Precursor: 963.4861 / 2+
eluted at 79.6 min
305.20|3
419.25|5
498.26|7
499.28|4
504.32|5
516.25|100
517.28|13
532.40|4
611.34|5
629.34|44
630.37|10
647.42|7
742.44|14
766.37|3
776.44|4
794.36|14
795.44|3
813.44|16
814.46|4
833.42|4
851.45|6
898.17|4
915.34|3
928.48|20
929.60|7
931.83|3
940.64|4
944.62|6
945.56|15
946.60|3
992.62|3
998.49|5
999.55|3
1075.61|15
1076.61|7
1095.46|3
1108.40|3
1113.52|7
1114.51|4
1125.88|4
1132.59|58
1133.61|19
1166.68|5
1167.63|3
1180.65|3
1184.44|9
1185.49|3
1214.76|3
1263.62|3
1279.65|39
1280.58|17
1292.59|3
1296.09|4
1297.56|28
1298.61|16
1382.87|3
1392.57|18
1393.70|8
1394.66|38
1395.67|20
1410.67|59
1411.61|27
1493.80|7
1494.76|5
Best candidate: LGDFVDFGFDALLPNTGK
Certainty: high
Molecular formula: C90H132N20O27
Calculated monoisotopic mass: 1924.9571 Da
Backbone bonds with an ion: 12 of 17
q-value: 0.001
Order not fixed by the main ion series: L1-F4, T16-K18
What each peak is: 305.20: y3, 419.25: y4, 498.26: y5-H2O, 504.32: a5, 516.25: y5, 517.28: y5 isotope, 532.40: b5, 611.34: y6-H2O, 629.34: y6, 630.37: y6 isotope, 647.42: b6, 742.44: y7, 766.37: a7, 776.44: b7-H2O, 794.36: b7, 813.44: y8, 814.46: y8 isotope, 833.42: b8-H2O, 851.45: b8, 928.48: y9, 929.60: y9 isotope, 998.49: b9, 999.55: b9 isotope, 1075.61: y10, 1076.61: y10 isotope, 1095.46: b10-H2O, 1113.52: b10, 1132.59: y11, 1133.61: y11 isotope, 1184.44: b11, 1185.49: b11 isotope, 1279.65: y12, 1280.58: y12 isotope, 1297.56: b12, 1298.61: b12 isotope, 1392.57: b13-H2O, 1393.70: b13-H2O isotope, 1394.66: y13, 1395.67: y13 isotope, 1410.67: b13, 1411.61: b13 isotope, 1493.80: y14, 1494.76: y14 isotope

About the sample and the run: Enzyme used for proteolysis: trypsin. Peptides were fragmented with CID and the spectra were recorded on LTQ Orbitrap Velos. The fragment scans are low resolution (about ±0.5 m/z).